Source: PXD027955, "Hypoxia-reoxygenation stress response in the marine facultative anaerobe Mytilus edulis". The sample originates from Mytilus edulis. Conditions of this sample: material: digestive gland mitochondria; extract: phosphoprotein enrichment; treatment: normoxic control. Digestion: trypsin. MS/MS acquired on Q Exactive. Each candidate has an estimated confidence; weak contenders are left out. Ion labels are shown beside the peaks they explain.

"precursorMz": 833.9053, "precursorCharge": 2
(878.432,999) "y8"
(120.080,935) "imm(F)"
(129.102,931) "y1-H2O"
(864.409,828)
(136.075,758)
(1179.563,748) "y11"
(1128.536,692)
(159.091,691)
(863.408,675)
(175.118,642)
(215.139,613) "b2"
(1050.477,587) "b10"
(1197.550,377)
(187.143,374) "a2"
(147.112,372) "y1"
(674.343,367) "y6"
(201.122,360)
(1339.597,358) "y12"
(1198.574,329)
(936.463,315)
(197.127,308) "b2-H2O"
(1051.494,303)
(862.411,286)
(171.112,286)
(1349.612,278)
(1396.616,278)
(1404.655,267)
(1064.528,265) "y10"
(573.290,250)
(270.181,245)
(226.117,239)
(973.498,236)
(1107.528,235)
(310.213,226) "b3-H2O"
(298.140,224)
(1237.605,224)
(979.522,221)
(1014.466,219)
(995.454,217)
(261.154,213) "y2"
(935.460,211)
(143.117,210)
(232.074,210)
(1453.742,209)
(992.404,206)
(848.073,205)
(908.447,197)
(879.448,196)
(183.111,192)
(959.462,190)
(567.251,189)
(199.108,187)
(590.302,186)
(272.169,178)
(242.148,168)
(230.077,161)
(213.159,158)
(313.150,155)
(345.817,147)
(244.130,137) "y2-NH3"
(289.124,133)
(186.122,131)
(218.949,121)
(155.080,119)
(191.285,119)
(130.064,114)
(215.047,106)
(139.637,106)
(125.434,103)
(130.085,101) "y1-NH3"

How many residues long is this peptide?
The peptide has 15 residues.

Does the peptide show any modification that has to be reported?
Yes. To report: carbamidomethylation on C4.

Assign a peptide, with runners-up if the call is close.
LTIC[Carbamidomethyl]DSVGFGDQINK, confident, 99%